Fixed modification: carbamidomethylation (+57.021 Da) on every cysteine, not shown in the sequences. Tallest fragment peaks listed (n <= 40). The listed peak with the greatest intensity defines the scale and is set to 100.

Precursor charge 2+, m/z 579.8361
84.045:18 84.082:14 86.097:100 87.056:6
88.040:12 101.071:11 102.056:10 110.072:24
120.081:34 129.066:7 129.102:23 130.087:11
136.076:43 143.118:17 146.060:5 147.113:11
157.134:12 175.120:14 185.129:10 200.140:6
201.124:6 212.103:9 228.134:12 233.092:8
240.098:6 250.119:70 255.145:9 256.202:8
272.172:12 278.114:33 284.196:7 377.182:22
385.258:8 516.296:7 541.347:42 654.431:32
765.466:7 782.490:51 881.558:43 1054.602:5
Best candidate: NYVQLGVLPR
Confidence in the match: secure
Other candidates: none in contention
PTMs: none
Calculated monoisotopic mass: 1157.6557 Da
Protein's organism: Mus musculus
Marked peaks:
84.045:18[immonium Q-NH3] 84.082:14[unknown] 86.097:100[immonium L/I] 87.056:6[a_1]
88.040:12[unknown] 101.071:11[immonium Q] 102.056:10[unknown] 110.072:24[unknown]
120.081:34[unknown] 129.066:7[unknown] 129.102:23[unknown] 130.087:11[unknown]
136.076:43[immonium Y] 143.118:17[unknown] 146.060:5[unknown] 147.113:11[unknown]
157.134:12[unknown] 175.120:14[y_1] 185.129:10[unknown] 200.140:6[internal-VQ-CO]
201.124:6[unknown] 212.103:9[unknown] 228.134:12[internal-VQ] 233.092:8[unknown]
240.098:6[unknown] 250.119:70[a_2] 255.145:9[y_2-NH3] 256.202:8[unknown]
272.172:12[y_2] 278.114:33[b_2] 284.196:7[unknown] 377.182:22[b_3]
385.258:8[y_3] 516.296:7[unknown] 541.347:42[y_5] 654.431:32[y_6]
765.466:7[y_7-NH3] 782.490:51[y_7] 881.558:43[y_8] 1054.602:5[unknown]

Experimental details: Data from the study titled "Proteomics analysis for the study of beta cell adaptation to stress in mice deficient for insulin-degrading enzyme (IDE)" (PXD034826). The sample was sourced from Mus musculus. Experimental condition: strain: NOD; material: pancreatic islets. Digestion was done with trypsin. What were the spectra measured on? timsTOF. The peak lists were processed by MaxQuant, which moves fragments of known charge to their 1+ m/z.